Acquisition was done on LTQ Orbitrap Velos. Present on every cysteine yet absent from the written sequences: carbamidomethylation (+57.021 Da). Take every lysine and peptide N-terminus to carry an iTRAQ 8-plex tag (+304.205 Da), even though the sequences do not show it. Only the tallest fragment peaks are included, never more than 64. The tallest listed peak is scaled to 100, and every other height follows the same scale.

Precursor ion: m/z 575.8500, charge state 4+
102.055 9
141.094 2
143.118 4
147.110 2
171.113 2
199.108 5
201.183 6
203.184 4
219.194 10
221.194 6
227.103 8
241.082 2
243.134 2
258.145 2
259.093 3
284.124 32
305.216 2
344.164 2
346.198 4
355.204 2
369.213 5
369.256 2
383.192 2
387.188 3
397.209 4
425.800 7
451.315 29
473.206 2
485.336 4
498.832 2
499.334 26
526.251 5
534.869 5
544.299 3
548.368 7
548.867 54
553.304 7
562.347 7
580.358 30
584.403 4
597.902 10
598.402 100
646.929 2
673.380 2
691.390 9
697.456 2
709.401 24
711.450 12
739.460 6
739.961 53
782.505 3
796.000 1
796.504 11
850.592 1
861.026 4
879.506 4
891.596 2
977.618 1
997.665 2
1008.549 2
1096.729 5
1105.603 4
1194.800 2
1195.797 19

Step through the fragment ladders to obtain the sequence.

A precursor at m/z 575.8500 with charge 4+ means a neutral mass of 2299.371 Da.

y series, reading in from the C-terminus, initial value water plus a proton (19.018):
y1 451.315: +432.297 = K(+304.21)
y2 580.358: +129.043 = E
y3 709.401: +129.043 = E
y5 879.506: +170.105 = maybe A + V, or G + L/I; order not shown
y6 1008.549: +129.043 = E
y7 1105.603: +97.054 = P
The gap from the last y ion to the whole peptide (MH+) is 1194.78, which corresponds to a gap of unknown composition

The b series goes from the N-terminus, and its starting value is a proton (1.007):
b2 850.592: +849.585 = maybe K(+304.21) + L/I, after taking off the terminal +304.21; order not shown
b3 997.665: +147.073 = F
b4 1096.729: +99.064 = V
b5 1195.797: +99.068 = V

What the steps support is {849.585}FVVPE{170.105}EEK; they leave the rest open.

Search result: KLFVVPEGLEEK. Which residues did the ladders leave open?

(itraq8)-K(itraq8)L weighs 849.590, for the gap of 849.585.
GL weighs 170.106, for the gap of 170.105.
The peptide's calculated mass is 2299.392 Da.

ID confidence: 99%
Ions assigned:
451.315	y1
580.358	y2
709.401	y3
355.204	y3++
879.506	y5
1008.549	y6
1105.603	y7
553.304	y7++
369.256	b1++
850.592	b2
425.800	b2++
997.665	b3
499.334	b3++
1096.729	b4
548.867	b4++
1195.797	b5
598.402	b5++
646.929	b6++
711.450	b7++
739.961	b8++
796.504	b9++
861.026	b10++
562.347	y2-H2O
691.390	y3-H2O
346.198	y3-H2O++
544.299	y7-H2O++
143.118	GL-CO internal
171.113	GL internal
199.108	PE-CO internal
227.103	PE internal
241.082	EE-H2O internal
243.134	LE internal
259.093	EE internal
284.124	PEG internal
383.192	VPEG internal
397.209	PEGL internal
526.251	PEGLE internal
102.055	imm. E
305.216	intact tag